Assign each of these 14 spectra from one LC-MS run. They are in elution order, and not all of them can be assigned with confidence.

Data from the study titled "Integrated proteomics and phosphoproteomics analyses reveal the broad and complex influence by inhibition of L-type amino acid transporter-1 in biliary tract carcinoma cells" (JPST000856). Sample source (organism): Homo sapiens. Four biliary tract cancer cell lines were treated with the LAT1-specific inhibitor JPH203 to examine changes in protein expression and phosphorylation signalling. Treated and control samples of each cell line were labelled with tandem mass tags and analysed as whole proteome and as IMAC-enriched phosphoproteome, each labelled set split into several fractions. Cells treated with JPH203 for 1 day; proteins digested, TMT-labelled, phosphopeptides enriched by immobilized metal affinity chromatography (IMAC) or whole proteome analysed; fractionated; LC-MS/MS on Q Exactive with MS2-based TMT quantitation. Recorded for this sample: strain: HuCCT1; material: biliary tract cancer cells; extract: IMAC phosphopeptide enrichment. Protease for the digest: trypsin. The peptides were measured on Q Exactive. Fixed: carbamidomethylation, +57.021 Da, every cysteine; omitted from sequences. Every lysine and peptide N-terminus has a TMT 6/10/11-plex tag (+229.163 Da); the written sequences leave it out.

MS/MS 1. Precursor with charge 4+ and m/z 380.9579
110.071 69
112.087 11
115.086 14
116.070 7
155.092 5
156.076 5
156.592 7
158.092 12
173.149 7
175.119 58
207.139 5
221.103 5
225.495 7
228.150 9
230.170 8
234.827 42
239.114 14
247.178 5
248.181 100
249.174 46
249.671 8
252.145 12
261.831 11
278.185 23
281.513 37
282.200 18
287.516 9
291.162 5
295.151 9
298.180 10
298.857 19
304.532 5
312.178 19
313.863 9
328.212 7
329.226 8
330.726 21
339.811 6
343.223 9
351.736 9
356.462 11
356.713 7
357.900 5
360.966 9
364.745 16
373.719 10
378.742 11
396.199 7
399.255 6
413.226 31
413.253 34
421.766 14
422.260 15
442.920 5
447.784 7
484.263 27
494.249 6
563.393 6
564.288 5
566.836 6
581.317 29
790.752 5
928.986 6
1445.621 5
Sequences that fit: no reliable match

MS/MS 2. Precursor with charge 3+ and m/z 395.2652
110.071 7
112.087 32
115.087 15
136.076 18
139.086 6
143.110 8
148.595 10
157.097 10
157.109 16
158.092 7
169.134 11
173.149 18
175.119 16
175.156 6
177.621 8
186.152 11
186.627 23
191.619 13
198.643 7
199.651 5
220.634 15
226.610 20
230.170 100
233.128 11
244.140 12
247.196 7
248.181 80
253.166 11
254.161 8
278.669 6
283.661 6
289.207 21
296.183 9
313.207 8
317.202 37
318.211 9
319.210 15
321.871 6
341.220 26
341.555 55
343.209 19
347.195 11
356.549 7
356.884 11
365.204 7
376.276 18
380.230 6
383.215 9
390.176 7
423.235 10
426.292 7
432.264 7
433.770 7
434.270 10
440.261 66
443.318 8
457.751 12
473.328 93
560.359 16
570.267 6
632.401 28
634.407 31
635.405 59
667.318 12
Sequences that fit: unassigned

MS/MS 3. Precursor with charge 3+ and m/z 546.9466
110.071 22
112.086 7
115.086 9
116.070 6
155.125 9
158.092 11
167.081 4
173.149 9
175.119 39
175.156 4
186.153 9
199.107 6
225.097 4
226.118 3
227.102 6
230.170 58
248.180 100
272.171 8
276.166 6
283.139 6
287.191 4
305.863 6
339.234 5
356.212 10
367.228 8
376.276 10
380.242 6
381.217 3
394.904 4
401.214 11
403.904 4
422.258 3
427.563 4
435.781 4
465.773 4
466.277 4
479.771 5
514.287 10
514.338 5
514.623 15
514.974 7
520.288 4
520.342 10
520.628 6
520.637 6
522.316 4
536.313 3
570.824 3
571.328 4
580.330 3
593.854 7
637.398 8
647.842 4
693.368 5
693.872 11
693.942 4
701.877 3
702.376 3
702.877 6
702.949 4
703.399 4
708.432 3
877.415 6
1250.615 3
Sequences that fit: no reliable match

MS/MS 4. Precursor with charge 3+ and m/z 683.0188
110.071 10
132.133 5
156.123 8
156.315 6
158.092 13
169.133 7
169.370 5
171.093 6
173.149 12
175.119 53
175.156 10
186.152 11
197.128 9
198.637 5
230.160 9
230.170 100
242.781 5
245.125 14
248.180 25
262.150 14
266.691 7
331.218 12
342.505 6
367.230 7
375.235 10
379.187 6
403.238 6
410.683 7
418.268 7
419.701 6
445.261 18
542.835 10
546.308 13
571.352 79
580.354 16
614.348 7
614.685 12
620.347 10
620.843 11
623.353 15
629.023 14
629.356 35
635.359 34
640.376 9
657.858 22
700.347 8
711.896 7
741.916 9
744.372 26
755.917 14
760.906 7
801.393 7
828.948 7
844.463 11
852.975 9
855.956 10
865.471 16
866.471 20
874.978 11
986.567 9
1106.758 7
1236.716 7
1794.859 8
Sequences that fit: unknown

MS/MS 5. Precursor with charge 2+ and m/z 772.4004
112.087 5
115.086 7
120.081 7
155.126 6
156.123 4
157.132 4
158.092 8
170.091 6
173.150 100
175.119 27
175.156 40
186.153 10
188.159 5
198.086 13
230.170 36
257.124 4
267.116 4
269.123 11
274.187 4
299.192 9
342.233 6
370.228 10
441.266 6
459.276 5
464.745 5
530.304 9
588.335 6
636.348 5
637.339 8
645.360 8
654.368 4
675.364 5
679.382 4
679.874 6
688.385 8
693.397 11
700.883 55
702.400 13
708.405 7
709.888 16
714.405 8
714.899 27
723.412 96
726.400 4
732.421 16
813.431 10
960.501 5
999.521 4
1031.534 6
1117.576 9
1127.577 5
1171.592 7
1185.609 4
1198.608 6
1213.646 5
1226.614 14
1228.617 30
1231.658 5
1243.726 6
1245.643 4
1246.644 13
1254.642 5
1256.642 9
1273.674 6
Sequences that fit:
* EQEEPGGTQALR, low, 60%
* something unlisted, low, 40%
Annotated peaks:
112.087 5 imm. R-NH3
115.086 7 unassigned
120.081 7 unassigned
155.126 6 unassigned
156.123 4 unassigned
157.132 4 unassigned
158.092 8 y1-NH3
170.091 6 unassigned
173.150 100 unassigned
175.119 27 y1
175.156 40 unassigned
186.153 10 unassigned
188.159 5 unassigned
198.086 13 unassigned
230.170 36 cleaved tag
257.124 4 unassigned
267.116 4 unassigned
269.123 11 unassigned
274.187 4 unassigned
299.192 9 unassigned
342.233 6 unassigned
370.228 10 unassigned
441.266 6 unassigned
459.276 5 a2
464.745 5 y9++
530.304 9 unassigned
588.335 6 y5
636.348 5 unassigned
637.339 8 unassigned
645.360 8 y6
654.368 4 unassigned
675.364 5 unassigned
679.382 4 unassigned
679.874 6 unassigned
688.385 8 unassigned
693.397 11 unassigned
700.883 55 unassigned
702.400 13 y7
708.405 7 unassigned
709.888 16 unassigned
714.405 8 unassigned
714.899 27 unassigned
723.412 96 unassigned
726.400 4 unassigned
732.421 16 unassigned
813.431 10 unassigned
960.501 5 unassigned
999.521 4 unassigned
1031.534 6 unassigned
1117.576 9 unassigned
1127.577 5 unassigned
1171.592 7 unassigned
1185.609 4 y11
1198.608 6 unassigned
1213.646 5 unassigned
1226.614 14 unassigned
1228.617 30 unassigned
1231.658 5 unassigned
1243.726 6 unassigned
1245.643 4 unassigned
1246.644 13 unassigned
1254.642 5 unassigned
1256.642 9 unassigned
1273.674 6 unassigned

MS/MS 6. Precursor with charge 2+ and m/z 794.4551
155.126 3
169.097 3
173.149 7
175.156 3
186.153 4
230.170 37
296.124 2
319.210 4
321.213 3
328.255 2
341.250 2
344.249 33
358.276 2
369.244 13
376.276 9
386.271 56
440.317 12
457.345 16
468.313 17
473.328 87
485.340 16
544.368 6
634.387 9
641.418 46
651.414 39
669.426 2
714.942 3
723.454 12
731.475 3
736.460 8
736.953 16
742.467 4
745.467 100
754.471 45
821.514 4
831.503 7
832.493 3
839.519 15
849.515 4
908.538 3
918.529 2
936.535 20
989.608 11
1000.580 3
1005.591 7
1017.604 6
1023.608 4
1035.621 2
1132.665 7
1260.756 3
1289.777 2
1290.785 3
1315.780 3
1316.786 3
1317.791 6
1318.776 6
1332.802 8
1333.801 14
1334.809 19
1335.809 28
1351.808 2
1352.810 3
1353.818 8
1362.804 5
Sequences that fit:
* RVPS[Phospho]PTPAPK, very high, 99%
Annotated peaks:
155.126 3 unassigned
169.097 3 internal-PA
173.149 7 unassigned
175.156 3 unassigned
186.153 4 unassigned
230.170 37 cleaved tag
296.124 2 unassigned
319.210 4 unassigned
321.213 3 unassigned
328.255 2 unassigned
341.250 2 unassigned
344.249 33 unassigned
358.276 2 a1
369.244 13 unassigned
376.276 9 y1
386.271 56 b1
440.317 12 unassigned
457.345 16 a2
468.313 17 b2-NH3
473.328 87 y2
485.340 16 b2
544.368 6 y3
634.387 9 unassigned
641.418 46 y4
651.414 39 b4-H3PO4
669.426 2 unassigned
714.942 3 unassigned
723.454 12 unassigned
731.475 3 unassigned
736.460 8 unassigned
736.953 16 unassigned
742.467 4 y5
745.467 100 precursor-H3PO4++
754.471 45 unassigned
821.514 4 y6-H2O
831.503 7 unassigned
832.493 3 unassigned
839.519 15 y6
849.515 4 b6-H3PO4
908.538 3 y7-H3PO4
918.529 2 unassigned
936.535 20 unassigned
989.608 11 unassigned
1000.580 3 unassigned
1005.591 7 y8-H3PO4
1017.604 6 b8-H3PO4
1023.608 4 unassigned
1035.621 2 unassigned
1132.665 7 unassigned
1260.756 3 unassigned
1289.777 2 unassigned
1290.785 3 unassigned
1315.780 3 unassigned
1316.786 3 unassigned
1317.791 6 unassigned
1318.776 6 unassigned
1332.802 8 unassigned
1333.801 14 unassigned
1334.809 19 unassigned
1335.809 28 unassigned
1351.808 2 unassigned
1352.810 3 unassigned
1353.818 8 unassigned
1362.804 5 unassigned

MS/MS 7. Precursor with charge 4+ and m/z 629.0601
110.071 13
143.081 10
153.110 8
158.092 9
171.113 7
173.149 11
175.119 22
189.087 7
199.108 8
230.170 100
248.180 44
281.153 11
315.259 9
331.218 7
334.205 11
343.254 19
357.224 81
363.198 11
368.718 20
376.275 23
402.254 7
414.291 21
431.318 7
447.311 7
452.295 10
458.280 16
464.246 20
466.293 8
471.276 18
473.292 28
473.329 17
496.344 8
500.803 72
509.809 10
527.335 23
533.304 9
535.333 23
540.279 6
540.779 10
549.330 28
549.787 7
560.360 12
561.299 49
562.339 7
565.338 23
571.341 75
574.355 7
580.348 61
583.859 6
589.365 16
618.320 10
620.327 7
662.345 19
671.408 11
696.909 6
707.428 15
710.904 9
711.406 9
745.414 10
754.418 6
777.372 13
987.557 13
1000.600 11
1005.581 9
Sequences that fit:
* IACKS[Phospho]PPPESMDTPTSTR, very high, 99%
Annotated peaks:
110.071 13 unassigned
143.081 10 unassigned
153.110 8 unassigned
158.092 9 y1-NH3
171.113 7 unassigned
173.149 11 unassigned
175.119 22 y1
189.087 7 unassigned
199.108 8 unassigned
230.170 100 cleaved tag
248.180 44 unassigned
281.153 11 y5++
315.259 9 a1
331.218 7 unassigned
334.205 11 unassigned
343.254 19 b1
357.224 81 unassigned
363.198 11 y3
368.718 20 unassigned
376.275 23 unassigned
402.254 7 unassigned
414.291 21 b2
431.318 7 unassigned
447.311 7 unassigned
452.295 10 unassigned
458.280 16 unassigned
464.246 20 y4
466.293 8 b4++
471.276 18 unassigned
473.292 28 unassigned
473.329 17 unassigned
496.344 8 unassigned
500.803 72 b5-H3PO4++
509.809 10 unassigned
527.335 23 unassigned
533.304 9 unassigned
535.333 23 unassigned
540.279 6 unassigned
540.779 10 unassigned
549.330 28 b6-H3PO4++
549.787 7 b5++
560.360 12 unassigned
561.299 49 y5
562.339 7 unassigned
565.338 23 unassigned
571.341 75 unassigned
574.355 7 unassigned
580.348 61 unassigned
583.859 6 unassigned
589.365 16 unassigned
618.320 10 unassigned
620.327 7 unassigned
662.345 19 y6
671.408 11 unassigned
696.909 6 unassigned
707.428 15 unassigned
710.904 9 b9-H3PO4++
711.406 9 b9-H3PO4++ M+1
745.414 10 unassigned
754.418 6 b10-H3PO4++
777.372 13 y7
987.557 13 unassigned
1000.600 11 b5-H3PO4
1005.581 9 unassigned

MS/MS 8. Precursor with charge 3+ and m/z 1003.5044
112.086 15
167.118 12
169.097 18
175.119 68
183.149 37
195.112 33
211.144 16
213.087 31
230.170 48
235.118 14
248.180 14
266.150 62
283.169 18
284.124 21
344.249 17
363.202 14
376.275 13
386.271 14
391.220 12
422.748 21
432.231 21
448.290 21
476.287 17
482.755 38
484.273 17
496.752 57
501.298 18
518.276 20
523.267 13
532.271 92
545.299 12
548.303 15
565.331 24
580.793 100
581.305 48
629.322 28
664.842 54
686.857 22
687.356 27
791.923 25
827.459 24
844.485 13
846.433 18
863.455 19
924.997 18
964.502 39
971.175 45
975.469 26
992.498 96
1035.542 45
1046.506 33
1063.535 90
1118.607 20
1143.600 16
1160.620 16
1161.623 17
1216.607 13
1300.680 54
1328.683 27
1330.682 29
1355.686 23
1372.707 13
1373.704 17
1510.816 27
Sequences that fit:
* RDFTNEAPPAPLPDASASPLS[Phospho]PHRR, moderate, 70%
* RDFTNEAPPAPLPDASAS[Phospho]PLSPHRR, very low, 20%
* RDFTNEAPPAPLPDAS[Phospho]ASPLSPHRR, very low, 10%
Positional isomers that this scan does not fully resolve.
Annotated peaks (best match):
112.086 15 imm. R-NH3
167.118 12 internal-PP-CO
169.097 18 internal-AP
175.119 68 y1
183.149 37 internal-PL-CO
195.112 33 internal-PP
211.144 16 internal-PL
213.087 31 internal-PD
230.170 48 cleaved tag
235.118 14 internal-PH
248.180 14 unassigned
266.150 62 internal-APP
283.169 18 y4++
284.124 21 internal-PDA
344.249 17 unassigned
363.202 14 internal-PPAP
376.275 13 unassigned
386.271 14 b1
391.220 12 internal-PHR
422.748 21 y7-H3PO4++
432.231 21 b5++
448.290 21 unassigned
476.287 17 internal-PPAPL
482.755 38 unassigned
484.273 17 b2-NH3
496.752 57 b6++
501.298 18 b2
518.276 20 unassigned
523.267 13 b7-H2O++
532.271 92 b7++
545.299 12 y10-H3PO4++
548.303 15 y4-NH3
565.331 24 y4
580.793 100 b8++
581.305 48 unassigned
629.322 28 b9++
664.842 54 b10++
686.857 22 y13-H3PO4++
687.356 27 y13-H3PO4++ M+1
791.923 25 y15-H3PO4++
827.459 24 unassigned
844.485 13 y7-H3PO4
846.433 18 b5-NH3
863.455 19 b5
924.997 18 unassigned
964.502 39 a6
971.175 45 unassigned
975.469 26 b6-NH3
992.498 96 b6
1035.542 45 a7
1046.506 33 b7-NH3
1063.535 90 b7
1118.607 20 unassigned
1143.600 16 unassigned
1160.620 16 y11-H3PO4
1161.623 17 y11-H3PO4 M+1
1216.607 13 unassigned
1300.680 54 a10
1328.683 27 b10
1330.682 29 unassigned
1355.686 23 unassigned
1372.707 13 y13-H3PO4
1373.704 17 y13-H3PO4 M+1
1510.816 27 unassigned

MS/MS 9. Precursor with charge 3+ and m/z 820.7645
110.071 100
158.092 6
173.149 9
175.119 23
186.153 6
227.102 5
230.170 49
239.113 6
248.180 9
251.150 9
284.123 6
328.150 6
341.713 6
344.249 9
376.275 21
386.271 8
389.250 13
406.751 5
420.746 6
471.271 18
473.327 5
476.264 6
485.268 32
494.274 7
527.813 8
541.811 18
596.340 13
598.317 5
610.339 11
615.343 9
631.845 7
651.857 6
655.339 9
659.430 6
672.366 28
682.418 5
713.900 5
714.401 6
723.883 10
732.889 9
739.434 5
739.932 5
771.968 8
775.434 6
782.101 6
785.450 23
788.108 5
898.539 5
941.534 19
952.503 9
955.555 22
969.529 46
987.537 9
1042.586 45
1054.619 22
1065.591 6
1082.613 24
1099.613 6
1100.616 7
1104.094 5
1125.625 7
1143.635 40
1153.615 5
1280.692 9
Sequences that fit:
* RQVS[Phospho]ASELHTSGILGPETLR, high, 95%
* RQVSAS[Phospho]ELHTSGILGPETLR, very low, 5%
Positional isomers that this scan does not fully resolve.
Annotated peaks (best match):
110.071 100 imm. H
158.092 6 y1-NH3
173.149 9 unassigned
175.119 23 y1
186.153 6 unassigned
227.102 5 internal-PE
230.170 49 cleaved tag
239.113 6 internal-HT
248.180 9 unassigned
251.150 9 internal-LH
284.123 6 internal-GPE
328.150 6 internal-PET
341.713 6 b4-H3PO4++
344.249 9 unassigned
376.275 21 unassigned
386.271 8 b1
389.250 13 y3
406.751 5 unassigned
420.746 6 b6-H3PO4++
471.271 18 unassigned
473.327 5 unassigned
476.264 6 unassigned
485.268 32 b7-H3PO4++
494.274 7 unassigned
527.813 8 unassigned
541.811 18 b8-H3PO4++
596.340 13 unassigned
598.317 5 y5-NH3
610.339 11 b9-H3PO4++
615.343 9 y5
631.845 7 y12-H2O++
651.857 6 unassigned
655.339 9 y6-NH3
659.430 6 unassigned
672.366 28 y6
682.418 5 b4-H3PO4
713.900 5 unassigned
714.401 6 unassigned
723.883 10 unassigned
732.889 9 b12-H3PO4++
739.434 5 unassigned
739.932 5 unassigned
771.968 8 unassigned
775.434 6 unassigned
782.101 6 unassigned
785.450 23 y7
788.108 5 precursor-H3PO4+++
898.539 5 y8
941.534 19 unassigned
952.503 9 unassigned
955.555 22 y9
969.529 46 b7-H3PO4
987.537 9 b17-H3PO4++
1042.586 45 y10
1054.619 22 unassigned
1065.591 6 unassigned
1082.613 24 b8-H3PO4
1099.613 6 unassigned
1100.616 7 unassigned
1104.094 5 unassigned
1125.625 7 y11-H2O
1143.635 40 y11
1153.615 5 unassigned
1280.692 9 y12

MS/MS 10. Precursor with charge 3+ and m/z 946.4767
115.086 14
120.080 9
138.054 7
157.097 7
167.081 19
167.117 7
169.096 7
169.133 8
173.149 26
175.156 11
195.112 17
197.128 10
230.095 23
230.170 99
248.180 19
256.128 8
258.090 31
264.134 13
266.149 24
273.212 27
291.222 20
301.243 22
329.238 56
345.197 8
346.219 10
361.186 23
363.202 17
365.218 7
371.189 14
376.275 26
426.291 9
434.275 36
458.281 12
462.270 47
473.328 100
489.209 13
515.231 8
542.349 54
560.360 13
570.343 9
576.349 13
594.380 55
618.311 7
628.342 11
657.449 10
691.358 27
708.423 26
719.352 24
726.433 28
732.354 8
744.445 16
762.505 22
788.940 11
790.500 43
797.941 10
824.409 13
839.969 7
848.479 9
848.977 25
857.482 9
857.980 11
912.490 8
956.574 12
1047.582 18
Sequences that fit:
* VPPAPVPCPPPS[Phospho]PGPSAVPSS[Phospho]PK, very low, 30%
* VPPAPVPCPPPS[Phospho]PGPSAVPS[Phospho]SPK, very low, 20%
* VPPAPVPCPPPSPGPS[Phospho]AVPSS[Phospho]PK, very low, 15%
* VPPAPVPCPPPSPGPS[Phospho]AVPS[Phospho]SPK, very low, 10%
* something unlisted, very low, 25%
Positional isomers that this scan does not fully resolve.
Annotated peaks (best match):
115.086 14 unassigned
120.080 9 unassigned
138.054 7 unassigned
157.097 7 unassigned
167.081 19 unassigned
167.117 7 unassigned
169.096 7 unassigned
169.133 8 unassigned
173.149 26 unassigned
175.156 11 unassigned
195.112 17 unassigned
197.128 10 unassigned
230.095 23 unassigned
230.170 99 cleaved tag
248.180 19 unassigned
256.128 8 internal-PSA
258.090 31 unassigned
264.134 13 unassigned
266.149 24 internal-PPA
273.212 27 unassigned
291.222 20 unassigned
301.243 22 a1
329.238 56 b1
345.197 8 unassigned
346.219 10 unassigned
361.186 23 unassigned
363.202 17 internal-PPAP
365.218 7 internal-PAPV
371.189 14 unassigned
376.275 26 y1
426.291 9 b2
434.275 36 unassigned
458.281 12 unassigned
462.270 47 internal-PPAPV
473.328 100 y2
489.209 13 unassigned
515.231 8 unassigned
542.349 54 y3-H3PO4
560.360 13 unassigned
570.343 9 unassigned
576.349 13 unassigned
594.380 55 b4
618.311 7 y10++
628.342 11 unassigned
657.449 10 unassigned
691.358 27 unassigned
708.423 26 unassigned
719.352 24 unassigned
726.433 28 y5-H3PO4
732.354 8 unassigned
744.445 16 unassigned
762.505 22 a6
788.940 11 unassigned
790.500 43 b6
797.941 10 unassigned
824.409 13 y5
839.969 7 unassigned
848.479 9 unassigned
848.977 25 unassigned
857.482 9 unassigned
857.980 11 unassigned
912.490 8 unassigned
956.574 12 unassigned
1047.582 18 b8

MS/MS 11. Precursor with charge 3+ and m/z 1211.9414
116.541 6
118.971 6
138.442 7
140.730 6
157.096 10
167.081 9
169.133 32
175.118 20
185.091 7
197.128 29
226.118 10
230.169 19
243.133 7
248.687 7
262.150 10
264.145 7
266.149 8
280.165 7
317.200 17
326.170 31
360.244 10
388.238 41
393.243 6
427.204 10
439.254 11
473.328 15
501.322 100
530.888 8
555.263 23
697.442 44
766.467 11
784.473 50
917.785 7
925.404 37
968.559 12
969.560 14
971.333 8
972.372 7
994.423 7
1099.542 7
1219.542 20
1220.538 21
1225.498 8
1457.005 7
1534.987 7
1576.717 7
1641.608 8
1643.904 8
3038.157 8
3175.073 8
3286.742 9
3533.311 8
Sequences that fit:
* SALPVSPSISSAPVPVEIENLPQS[Phospho]PGTDQHDR, high, 90%
Annotated peaks:
116.541 6 unassigned
118.971 6 unassigned
138.442 7 unassigned
140.730 6 unassigned
157.096 10 internal-SP-CO
167.081 9 internal-SP-H2O
169.133 32 internal-PV-CO
175.118 20 y1
185.091 7 internal-SP
197.128 29 internal-PV
226.118 10 internal-PQ
230.169 19 cleaved tag
243.133 7 internal-EI
248.687 7 unassigned
262.150 10 unassigned
264.145 7 unassigned
266.149 8 unassigned
280.165 7 unassigned
317.200 17 b1
326.170 31 internal-PVE
360.244 10 a2
388.238 41 b2
393.243 6 unassigned
427.204 10 y3
439.254 11 internal-PVEI
473.328 15 a3
501.322 100 b3
530.888 8 unassigned
555.263 23 y4
697.442 44 b5
766.467 11 b6-H2O
784.473 50 b6
917.785 7 unassigned
925.404 37 y8
968.559 12 b8
969.560 14 b8 M+1
971.333 8 unassigned
972.372 7 unassigned
994.423 7 y9-H3PO4
1099.542 7 unassigned
1219.542 20 y11-H3PO4
1220.538 21 y11-H3PO4 M+1
1225.498 8 unassigned
1457.005 7 unassigned
1534.987 7 unassigned
1576.717 7 unassigned
1641.608 8 unassigned
1643.904 8 unassigned
3038.157 8 unassigned
3175.073 8 unassigned
3286.742 9 unassigned
3533.311 8 unassigned

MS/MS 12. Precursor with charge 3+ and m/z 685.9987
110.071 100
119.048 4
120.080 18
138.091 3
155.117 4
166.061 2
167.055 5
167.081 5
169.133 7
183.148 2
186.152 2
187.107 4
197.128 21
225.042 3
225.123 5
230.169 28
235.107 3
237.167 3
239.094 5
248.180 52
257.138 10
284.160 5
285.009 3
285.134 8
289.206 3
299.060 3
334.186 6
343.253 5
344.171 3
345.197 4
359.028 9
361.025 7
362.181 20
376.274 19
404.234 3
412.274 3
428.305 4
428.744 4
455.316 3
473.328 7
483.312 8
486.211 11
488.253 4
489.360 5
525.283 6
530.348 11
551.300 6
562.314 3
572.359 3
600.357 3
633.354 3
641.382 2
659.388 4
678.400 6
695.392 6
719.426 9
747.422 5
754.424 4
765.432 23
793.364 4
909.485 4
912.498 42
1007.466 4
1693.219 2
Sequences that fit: no confident match

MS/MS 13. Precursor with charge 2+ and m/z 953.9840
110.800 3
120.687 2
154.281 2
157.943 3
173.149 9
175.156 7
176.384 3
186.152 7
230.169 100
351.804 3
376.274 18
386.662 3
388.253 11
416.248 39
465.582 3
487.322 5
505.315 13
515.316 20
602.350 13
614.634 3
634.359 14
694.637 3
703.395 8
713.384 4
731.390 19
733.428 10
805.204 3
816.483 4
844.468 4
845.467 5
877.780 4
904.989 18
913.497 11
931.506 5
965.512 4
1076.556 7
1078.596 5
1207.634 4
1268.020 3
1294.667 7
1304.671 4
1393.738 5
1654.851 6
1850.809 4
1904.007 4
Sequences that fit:
* WVSELS[Phospho]YVEEK, very high, 99%
Annotated peaks:
110.800 3 unassigned
120.687 2 unassigned
154.281 2 unassigned
157.943 3 unassigned
173.149 9 unassigned
175.156 7 unassigned
176.384 3 unassigned
186.152 7 unassigned
230.169 100 cleaved tag
351.804 3 unassigned
376.274 18 y1
386.662 3 unassigned
388.253 11 a1
416.248 39 b1
465.582 3 unassigned
487.322 5 a2
505.315 13 y2
515.316 20 b2
602.350 13 b3
614.634 3 unassigned
634.359 14 y3
694.637 3 unassigned
703.395 8 a4
713.384 4 b4-H2O
731.390 19 b4
733.428 10 y4
805.204 3 unassigned
816.483 4 a5
844.468 4 b5
845.467 5 unassigned
877.780 4 unassigned
904.989 18 precursor-H3PO4++
913.497 11 b6-H3PO4
931.506 5 unassigned
965.512 4 y6-H3PO4
1076.556 7 b7-H3PO4
1078.596 5 y7-H3PO4
1207.634 4 y8-H3PO4
1268.020 3 unassigned
1294.667 7 y9-H3PO4
1304.671 4 b9-H3PO4
1393.738 5 y10-H3PO4
1654.851 6 unassigned
1850.809 4 unassigned
1904.007 4 unassigned

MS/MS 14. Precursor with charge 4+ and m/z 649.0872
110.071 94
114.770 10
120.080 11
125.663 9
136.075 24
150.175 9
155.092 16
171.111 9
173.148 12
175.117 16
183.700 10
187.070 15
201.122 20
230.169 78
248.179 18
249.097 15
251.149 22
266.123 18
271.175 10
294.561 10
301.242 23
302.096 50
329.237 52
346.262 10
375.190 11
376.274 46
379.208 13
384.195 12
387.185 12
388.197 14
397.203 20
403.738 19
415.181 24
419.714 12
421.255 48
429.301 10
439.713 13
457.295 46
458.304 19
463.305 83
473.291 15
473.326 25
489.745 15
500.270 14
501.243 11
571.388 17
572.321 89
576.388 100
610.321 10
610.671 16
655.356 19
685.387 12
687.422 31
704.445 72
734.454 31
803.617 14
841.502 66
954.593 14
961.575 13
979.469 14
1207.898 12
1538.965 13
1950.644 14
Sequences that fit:
* VQDTS[Phospho]NTGLGEDIIHQLSK, low, 40%
* VQDT[Phospho]SNTGLGEDIIHQLSK, low, 40%
* VQDTSNT[Phospho]GLGEDIIHQLSK, very low, 20%
Positional isomers that this scan does not fully resolve.
Annotated peaks (best match):
110.071 94 imm. H
114.770 10 unassigned
120.080 11 unassigned
125.663 9 unassigned
136.075 24 unassigned
150.175 9 unassigned
155.092 16 unassigned
171.111 9 internal-GL
173.148 12 unassigned
175.117 16 unassigned
183.700 10 unassigned
187.070 15 internal-GE
201.122 20 internal-LS
230.169 78 cleaved tag
248.179 18 unassigned
249.097 15 unassigned
251.149 22 internal-IH
266.123 18 internal-HQ
271.175 10 unassigned
294.561 10 unassigned
301.242 23 a1
302.096 50 internal-GED
329.237 52 b1
346.262 10 unassigned
375.190 11 unassigned
376.274 46 y1
379.208 13 internal-IHQ
384.195 12 unassigned
387.185 12 unassigned
388.197 14 unassigned
397.203 20 unassigned
403.738 19 unassigned
415.181 24 internal-LGED
419.714 12 unassigned
421.255 48 y5++
429.301 10 a2
439.713 13 unassigned
457.295 46 b2
458.304 19 unassigned
463.305 83 y2
473.291 15 unassigned
473.326 25 unassigned
489.745 15 unassigned
500.270 14 unassigned
501.243 11 unassigned
571.388 17 unassigned
572.321 89 b3
576.388 100 y3
610.321 10 unassigned
610.671 16 unassigned
655.356 19 b4-H2O
685.387 12 unassigned
687.422 31 y4-NH3
704.445 72 y4
734.454 31 unassigned
803.617 14 unassigned
841.502 66 y5
954.593 14 y6
961.575 13 unassigned
979.469 14 unassigned
1207.898 12 unassigned
1538.965 13 unassigned
1950.644 14 unassigned